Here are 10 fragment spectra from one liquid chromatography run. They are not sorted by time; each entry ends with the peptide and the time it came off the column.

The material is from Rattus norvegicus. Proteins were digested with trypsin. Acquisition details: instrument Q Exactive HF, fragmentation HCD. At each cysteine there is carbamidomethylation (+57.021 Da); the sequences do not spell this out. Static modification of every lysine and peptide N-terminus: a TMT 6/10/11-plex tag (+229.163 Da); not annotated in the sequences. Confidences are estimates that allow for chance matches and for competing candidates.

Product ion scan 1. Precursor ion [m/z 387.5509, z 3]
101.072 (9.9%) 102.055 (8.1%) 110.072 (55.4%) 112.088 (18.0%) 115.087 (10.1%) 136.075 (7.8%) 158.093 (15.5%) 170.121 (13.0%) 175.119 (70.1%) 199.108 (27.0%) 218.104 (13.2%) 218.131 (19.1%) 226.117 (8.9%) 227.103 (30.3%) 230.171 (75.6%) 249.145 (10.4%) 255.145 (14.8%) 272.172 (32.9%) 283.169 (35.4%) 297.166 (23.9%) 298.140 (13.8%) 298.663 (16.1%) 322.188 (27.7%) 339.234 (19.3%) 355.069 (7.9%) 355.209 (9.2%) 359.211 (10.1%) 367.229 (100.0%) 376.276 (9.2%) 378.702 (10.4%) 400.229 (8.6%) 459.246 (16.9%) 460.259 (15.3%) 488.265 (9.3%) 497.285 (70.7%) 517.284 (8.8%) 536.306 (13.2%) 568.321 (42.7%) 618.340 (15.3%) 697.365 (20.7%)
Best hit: HPEAPQPR (prob. 0.99)
Fragment annotation:
- 175.119: y1 +R
- 272.172: y2 +P
- 400.229: y3 +Q
- 497.285: y4 +P
- 249.145: y4++
- 568.321: y5 +A
- 697.365: y6 +E
- 367.229: b1 +H
- 297.166: b3++ +PE
- 158.093: y1-NH3
- 255.145: y2-NH3
- 339.234: a1
- 199.108: internal PE-CO
- 226.117: internal PQ
- 227.103: internal PE
- 298.140: internal PEA
- 101.072: immonium Q
- 102.055: immonium E
- 110.072: immonium H
- 112.088: immonium R-NH3
- 230.171: whole tag
RT (min): 8.4

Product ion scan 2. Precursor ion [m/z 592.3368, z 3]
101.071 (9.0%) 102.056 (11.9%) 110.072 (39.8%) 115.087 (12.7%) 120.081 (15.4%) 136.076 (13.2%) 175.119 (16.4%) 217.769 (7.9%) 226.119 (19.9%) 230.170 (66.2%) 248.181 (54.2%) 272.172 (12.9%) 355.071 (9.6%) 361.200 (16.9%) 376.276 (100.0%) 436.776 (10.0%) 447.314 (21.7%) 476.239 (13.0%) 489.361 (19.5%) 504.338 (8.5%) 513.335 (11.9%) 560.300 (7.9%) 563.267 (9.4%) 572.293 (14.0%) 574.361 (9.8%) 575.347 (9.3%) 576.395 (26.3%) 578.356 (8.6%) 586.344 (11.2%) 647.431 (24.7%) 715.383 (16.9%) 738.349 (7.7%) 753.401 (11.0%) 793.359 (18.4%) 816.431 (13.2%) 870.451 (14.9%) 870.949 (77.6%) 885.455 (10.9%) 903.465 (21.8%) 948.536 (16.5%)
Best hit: EQVETSPQASLK (prob. 0.99)
Fragment annotation:
- 376.276: y1 +K
- 489.361: y2 +L
- 576.395: y3 +S
- 647.431: y4 +A
- 436.776: y6++ +PQ
- 586.344: b3 +EQV
- 715.383: b4 +E
- 816.431: b5 +T
- 903.465: b6 +S
- 885.455: b6-H2O
- 101.071: immonium Q
- 102.056: immonium E
- 230.170: whole tag
RT (min): 27.2

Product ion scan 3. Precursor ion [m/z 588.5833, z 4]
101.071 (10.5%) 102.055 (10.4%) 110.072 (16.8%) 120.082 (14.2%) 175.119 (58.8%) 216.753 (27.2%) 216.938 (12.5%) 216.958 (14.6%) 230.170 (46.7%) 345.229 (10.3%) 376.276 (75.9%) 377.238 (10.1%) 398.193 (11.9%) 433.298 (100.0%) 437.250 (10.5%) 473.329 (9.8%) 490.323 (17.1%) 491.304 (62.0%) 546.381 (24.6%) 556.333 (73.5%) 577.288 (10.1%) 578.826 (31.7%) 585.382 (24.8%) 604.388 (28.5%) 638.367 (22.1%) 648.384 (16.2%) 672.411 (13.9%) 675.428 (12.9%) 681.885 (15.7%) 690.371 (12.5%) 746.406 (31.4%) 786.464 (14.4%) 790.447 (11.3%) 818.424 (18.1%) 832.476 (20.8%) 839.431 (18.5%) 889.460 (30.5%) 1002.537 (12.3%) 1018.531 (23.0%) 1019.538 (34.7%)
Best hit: KPLFCGNSEADQLGK (prob. 0.99)
Fragment annotation:
- 376.276: y1 +K
- 433.298: y2 +G
- 546.381: y3 +L
- 638.367: b7++
- 681.885: b8++ +S
- 746.406: b9++ +E
- 839.431: b11++ +AD
- 101.071: immonium Q
- 102.055: immonium E
- 120.082: immonium F
- 230.170: whole tag
Likely also present: DTMLQALR, 2+, precursor 588.84. Ions: y1 175.119, b3 577.288, b4 690.371, b5 818.424, y7 832.476, b6 889.460
RT (min): 36.1

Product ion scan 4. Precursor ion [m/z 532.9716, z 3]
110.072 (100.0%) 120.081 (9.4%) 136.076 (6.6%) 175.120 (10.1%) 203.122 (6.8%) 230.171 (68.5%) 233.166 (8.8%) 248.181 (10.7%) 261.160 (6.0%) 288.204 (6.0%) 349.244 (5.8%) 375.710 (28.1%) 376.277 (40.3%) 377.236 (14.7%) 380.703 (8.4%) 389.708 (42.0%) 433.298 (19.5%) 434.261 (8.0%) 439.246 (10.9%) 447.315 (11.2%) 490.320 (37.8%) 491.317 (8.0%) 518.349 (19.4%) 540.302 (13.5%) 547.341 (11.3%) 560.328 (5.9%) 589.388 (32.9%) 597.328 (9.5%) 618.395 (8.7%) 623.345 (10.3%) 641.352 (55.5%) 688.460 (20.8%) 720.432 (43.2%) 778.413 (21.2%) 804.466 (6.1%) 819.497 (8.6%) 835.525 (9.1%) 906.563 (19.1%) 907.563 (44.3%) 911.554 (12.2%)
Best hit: YFTHVMVNK (prob. 0.98)
Fragment annotation:
- 376.277: y1 +K
- 490.320: y2 +N
- 589.388: y3 +V
- 720.432: y4 +M
- 819.497: y5 +V
- 540.302: b2 +YF
- 641.352: b3 +T
- 778.413: b4 +H
- 389.708: b4++
- 439.246: b5++ +V
- 623.345: b3-H2O
- 380.703: b4-H2O++
- 110.072: immonium H
- 120.081: immonium F
- 136.076: immonium Y
- 230.171: whole tag
RT (min): 34.7

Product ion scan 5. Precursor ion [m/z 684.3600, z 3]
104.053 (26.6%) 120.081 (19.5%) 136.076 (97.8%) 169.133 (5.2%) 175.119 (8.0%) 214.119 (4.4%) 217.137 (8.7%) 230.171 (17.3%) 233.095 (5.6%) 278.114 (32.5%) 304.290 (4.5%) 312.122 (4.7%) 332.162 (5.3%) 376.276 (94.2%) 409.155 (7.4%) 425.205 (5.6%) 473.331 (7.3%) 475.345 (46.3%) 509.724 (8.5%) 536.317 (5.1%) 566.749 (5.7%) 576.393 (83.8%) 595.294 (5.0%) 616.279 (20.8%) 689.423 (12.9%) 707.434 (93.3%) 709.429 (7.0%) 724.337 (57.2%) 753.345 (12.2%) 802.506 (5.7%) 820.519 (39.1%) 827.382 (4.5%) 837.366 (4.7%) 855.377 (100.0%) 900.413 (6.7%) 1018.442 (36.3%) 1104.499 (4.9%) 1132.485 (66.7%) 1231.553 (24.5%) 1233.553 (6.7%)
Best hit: DYSEMYNVIMTVK (prob. 0.99)
Fragment annotation:
- 376.276: y1 +K
- 475.345: y2 +V
- 576.393: y3 +T
- 707.434: y4 +M
- 820.519: y5 +I
- 595.294: b3 +DYS
- 724.337: b4 +E
- 855.377: b5 +M
- 1018.442: b6 +Y
- 1132.485: b7 +N
- 1231.553: b8 +V
- 689.423: y4-H2O
- 802.506: y5-H2O
- 837.366: b5-H2O
- 827.382: a5
- 214.119: internal NV
- 233.095: internal MT
- 278.114: internal YN
- 332.162: internal MTV
- 409.155: internal MYN
- 104.053: immonium M
- 136.076: immonium Y
- 230.171: whole tag
RT (min): 50.5

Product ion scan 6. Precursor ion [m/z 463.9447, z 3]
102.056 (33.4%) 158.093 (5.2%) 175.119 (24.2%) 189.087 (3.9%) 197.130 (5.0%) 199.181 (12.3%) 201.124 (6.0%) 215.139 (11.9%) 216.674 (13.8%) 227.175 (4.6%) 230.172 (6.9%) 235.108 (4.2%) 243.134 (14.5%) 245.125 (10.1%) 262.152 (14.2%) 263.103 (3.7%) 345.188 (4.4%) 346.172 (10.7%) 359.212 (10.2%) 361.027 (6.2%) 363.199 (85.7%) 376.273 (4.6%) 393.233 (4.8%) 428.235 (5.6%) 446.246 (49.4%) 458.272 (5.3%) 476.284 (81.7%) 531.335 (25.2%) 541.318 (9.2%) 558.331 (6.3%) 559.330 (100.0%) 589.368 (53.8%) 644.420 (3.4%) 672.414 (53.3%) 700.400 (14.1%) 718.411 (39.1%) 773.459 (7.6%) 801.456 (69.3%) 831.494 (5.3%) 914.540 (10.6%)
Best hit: ESILELITSR (prob. 0.99)
Fragment annotation:
- 175.119: y1 +R
- 262.152: y2 +S
- 363.199: y3 +T
- 476.284: y4 +I
- 589.368: y5 +L
- 718.411: y6 +E
- 831.494: y7 +L
- 359.212: b1 +E
- 446.246: b2 +S
- 559.330: b3 +I
- 672.414: b4 +L
- 801.456: b5 +E
- 914.540: b6 +L
- 158.093: y1-NH3
- 245.125: y2-NH3
- 345.188: y3-H2O
- 346.172: y3-NH3
- 700.400: y6-H2O
- 428.235: b2-H2O
- 541.318: b3-H2O
- 531.335: a3
- 644.420: a4
- 773.459: a5
- 458.272: parent-NH3+++
- 189.087: internal TS
- 197.130: internal IT-H2O
- 199.181: internal IL-CO
- 201.124: internal SI
- 215.139: internal IT
- 227.175: internal IL
- 243.134: internal LE
- 102.056: immonium E
- 230.172: whole tag
RT (min): 50.7

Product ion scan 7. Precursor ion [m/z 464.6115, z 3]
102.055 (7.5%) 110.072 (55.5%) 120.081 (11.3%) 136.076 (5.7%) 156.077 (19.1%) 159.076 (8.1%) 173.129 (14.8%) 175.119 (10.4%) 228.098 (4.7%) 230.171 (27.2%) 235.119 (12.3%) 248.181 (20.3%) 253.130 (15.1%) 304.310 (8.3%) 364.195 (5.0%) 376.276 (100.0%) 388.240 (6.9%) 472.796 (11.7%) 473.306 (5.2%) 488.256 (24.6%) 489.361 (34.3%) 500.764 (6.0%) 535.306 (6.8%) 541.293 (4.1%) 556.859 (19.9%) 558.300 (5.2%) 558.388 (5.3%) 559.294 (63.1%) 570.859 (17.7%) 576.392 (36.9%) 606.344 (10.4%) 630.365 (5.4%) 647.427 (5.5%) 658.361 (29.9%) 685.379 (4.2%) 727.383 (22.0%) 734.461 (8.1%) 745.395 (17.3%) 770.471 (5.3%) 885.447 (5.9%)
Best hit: EEAVSASLK (prob. 0.99)
Fragment annotation:
- 376.276: y1 +K
- 489.361: y2 +L
- 576.392: y3 +S
- 647.427: y4 +A
- 734.461: y5 +S
- 488.256: b2 +EE
- 559.294: b3 +A
- 658.361: b4 +V
- 745.395: b5 +S
- 727.383: b5-H2O
- 885.447: b7-H2O
- 630.365: a4
- 159.076: internal SA
- 102.055: immonium E
- 230.171: whole tag
RT (min): 28.4

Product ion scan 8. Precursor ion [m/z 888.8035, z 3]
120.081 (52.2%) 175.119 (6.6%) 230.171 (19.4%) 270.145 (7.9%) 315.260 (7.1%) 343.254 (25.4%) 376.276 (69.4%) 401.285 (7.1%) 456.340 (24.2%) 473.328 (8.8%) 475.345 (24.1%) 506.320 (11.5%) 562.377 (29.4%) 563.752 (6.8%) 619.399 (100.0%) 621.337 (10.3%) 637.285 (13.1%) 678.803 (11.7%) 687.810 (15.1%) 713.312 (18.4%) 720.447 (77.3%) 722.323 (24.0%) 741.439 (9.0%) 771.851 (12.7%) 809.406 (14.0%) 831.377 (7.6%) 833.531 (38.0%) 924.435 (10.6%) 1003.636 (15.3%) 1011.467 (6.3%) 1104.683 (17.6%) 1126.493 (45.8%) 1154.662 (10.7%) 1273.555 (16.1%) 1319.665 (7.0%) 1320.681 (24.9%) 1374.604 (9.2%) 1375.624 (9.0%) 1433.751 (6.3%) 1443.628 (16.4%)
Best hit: YLDGMDSDFTSVTGLLTGSVK (prob. 0.98)
Fragment annotation:
- 376.276: y1 +K
- 475.345: y2 +V
- 562.377: y3 +S
- 619.399: y4 +G
- 720.447: y5 +T
- 833.531: y6 +L
- 1003.636: y8 +GL
- 1104.683: y9 +T
- 506.320: b2 +YL
- 809.406: b5 +DGM
- 924.435: b6 +D
- 1011.467: b7 +S
- 1126.493: b8 +D
- 1273.555: b9 +F
- 1374.604: b10 +T
- 1443.628: b11-H2O
- 120.081: immonium F
- 230.171: whole tag
RT (min): 55.0

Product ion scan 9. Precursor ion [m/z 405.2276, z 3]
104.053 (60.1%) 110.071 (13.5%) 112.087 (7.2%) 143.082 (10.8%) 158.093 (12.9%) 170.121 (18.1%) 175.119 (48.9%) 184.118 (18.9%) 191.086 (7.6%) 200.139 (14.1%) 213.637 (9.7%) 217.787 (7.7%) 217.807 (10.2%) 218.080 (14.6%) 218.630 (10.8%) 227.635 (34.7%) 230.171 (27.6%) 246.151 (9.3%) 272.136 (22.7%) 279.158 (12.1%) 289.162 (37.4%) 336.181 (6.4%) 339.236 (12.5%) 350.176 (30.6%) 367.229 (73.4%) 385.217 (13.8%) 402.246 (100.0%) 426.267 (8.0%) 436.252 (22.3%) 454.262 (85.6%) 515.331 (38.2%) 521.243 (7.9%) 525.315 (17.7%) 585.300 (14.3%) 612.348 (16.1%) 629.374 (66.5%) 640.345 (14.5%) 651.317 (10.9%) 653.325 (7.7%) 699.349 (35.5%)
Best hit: HSMNILNR (prob. 0.99)
Fragment annotation:
- 175.119: y1 +R
- 289.162: y2 +N
- 402.246: y3 +L
- 515.331: y4 +I
- 629.374: y5 +N
- 367.229: b1 +H
- 184.118: b1++
- 454.262: b2 +S
- 227.635: b2++
- 585.300: b3 +M
- 699.349: b4 +N
- 350.176: b4++
- 158.093: y1-NH3
- 272.136: y2-NH3
- 385.217: y3-NH3
- 612.348: y5-NH3
- 436.252: b2-H2O
- 218.630: b2-H2O++
- 339.236: a1
- 426.267: a2
- 104.053: immonium M
- 110.071: immonium H
- 112.087: immonium R-NH3
- 230.171: whole tag
RT (min): 20.4

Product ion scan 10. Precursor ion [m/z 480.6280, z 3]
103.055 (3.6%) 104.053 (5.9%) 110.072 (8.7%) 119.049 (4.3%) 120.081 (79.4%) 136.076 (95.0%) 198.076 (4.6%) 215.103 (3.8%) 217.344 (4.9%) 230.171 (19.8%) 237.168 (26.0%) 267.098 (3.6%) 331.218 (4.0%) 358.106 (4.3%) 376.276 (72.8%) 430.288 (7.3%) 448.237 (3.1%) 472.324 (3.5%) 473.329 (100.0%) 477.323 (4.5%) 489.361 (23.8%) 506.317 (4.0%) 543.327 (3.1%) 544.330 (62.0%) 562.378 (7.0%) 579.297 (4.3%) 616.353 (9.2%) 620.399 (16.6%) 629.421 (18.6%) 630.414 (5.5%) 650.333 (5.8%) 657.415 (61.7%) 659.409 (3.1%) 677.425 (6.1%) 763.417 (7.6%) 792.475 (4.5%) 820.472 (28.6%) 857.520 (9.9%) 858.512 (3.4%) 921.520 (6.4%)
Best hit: TVNIYFPK (prob. 0.99)
Fragment annotation:
- 376.276: y1 +K
- 473.329: y2 +P
- 237.168: y2++
- 620.399: y3 +F
- 331.218: b1 +T
- 430.288: b2 +V
- 544.330: b3 +N
- 657.415: b4 +I
- 820.472: b5 +Y
- 629.421: a4
- 120.081: immonium F
- 136.076: immonium Y
- 230.171: whole tag
RT (min): 45.5